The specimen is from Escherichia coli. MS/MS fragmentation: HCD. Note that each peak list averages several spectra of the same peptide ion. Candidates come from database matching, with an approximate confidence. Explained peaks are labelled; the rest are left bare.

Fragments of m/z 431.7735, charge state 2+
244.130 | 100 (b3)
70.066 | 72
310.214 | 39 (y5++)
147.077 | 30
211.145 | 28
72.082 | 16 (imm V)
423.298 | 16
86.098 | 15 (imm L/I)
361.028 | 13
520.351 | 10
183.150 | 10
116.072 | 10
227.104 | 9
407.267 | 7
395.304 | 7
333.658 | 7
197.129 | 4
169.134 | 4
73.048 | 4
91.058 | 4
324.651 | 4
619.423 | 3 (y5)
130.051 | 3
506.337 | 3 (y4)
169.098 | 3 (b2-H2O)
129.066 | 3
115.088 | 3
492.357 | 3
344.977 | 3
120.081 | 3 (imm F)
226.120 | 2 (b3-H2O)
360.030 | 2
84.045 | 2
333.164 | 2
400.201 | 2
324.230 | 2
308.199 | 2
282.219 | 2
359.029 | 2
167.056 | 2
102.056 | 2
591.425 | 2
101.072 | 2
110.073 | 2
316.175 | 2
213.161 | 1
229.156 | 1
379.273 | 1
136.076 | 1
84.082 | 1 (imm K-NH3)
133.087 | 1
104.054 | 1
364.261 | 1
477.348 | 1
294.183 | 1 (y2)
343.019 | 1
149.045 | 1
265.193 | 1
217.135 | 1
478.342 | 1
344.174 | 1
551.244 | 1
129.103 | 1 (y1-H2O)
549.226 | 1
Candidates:
1. VSGILVFK: 85%
2. other: 15%
Modifications: none